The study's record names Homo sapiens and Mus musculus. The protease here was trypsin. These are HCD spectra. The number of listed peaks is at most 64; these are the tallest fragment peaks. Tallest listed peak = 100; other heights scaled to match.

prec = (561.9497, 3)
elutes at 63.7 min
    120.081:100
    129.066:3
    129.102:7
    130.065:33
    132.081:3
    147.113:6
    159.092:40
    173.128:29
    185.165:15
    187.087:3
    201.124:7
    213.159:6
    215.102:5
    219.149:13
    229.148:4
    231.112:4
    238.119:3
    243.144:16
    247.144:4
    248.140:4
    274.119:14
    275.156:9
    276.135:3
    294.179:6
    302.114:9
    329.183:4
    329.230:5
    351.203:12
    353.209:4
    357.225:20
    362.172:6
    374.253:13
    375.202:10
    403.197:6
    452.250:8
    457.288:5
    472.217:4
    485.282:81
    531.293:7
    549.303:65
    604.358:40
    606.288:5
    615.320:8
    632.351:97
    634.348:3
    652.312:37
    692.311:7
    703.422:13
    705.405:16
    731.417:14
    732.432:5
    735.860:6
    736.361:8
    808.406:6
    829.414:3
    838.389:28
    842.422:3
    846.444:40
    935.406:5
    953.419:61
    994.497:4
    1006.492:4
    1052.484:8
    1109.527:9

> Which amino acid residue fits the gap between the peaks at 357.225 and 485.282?
The interval measures 128.057 and matches glutamine (Q), residue mass 128.059.

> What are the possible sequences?
RSIQFVDWCPTGFK, 0.99

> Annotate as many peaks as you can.
120.081: imm F; 632.351: b5; 485.282: b4; 549.303: y5; 953.419: y8; 846.444: b7; 159.092: imm W; 604.358: a5; 652.312: y6; 173.128: int(SI-CO); 838.389: y7; 357.225: b3; 243.144: b4++; 731.417: b6; 274.119: int(DW-CO); 219.149: int(FV-CO); 703.422: a6; 351.203: y3; 375.202: int(QFV); 275.156: y5++; 302.114: int(DW); 1052.484: y9; 615.320: b5-NH3; 452.250: y4; 531.293: y5-H2O; 129.102: y1-H2O; 201.124: int(SI); 362.172: int(FVD); 147.113: y1; 294.179: y2; 403.197: int(PTGF); 329.230: a3; 215.102: int(VD); 457.288: a4; 935.406: y8-H2O; 247.144: int(FV); 248.140: int(QF-CO); 329.183: int(SIQ); 276.135: int(QF); 842.422: p++; 829.414: b7-NH3

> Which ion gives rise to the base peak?
Ion imm F is the peak at m/z 120.081: the immonium ion of phenylalanine.

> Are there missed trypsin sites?
The number of missed sites is 1: after R1.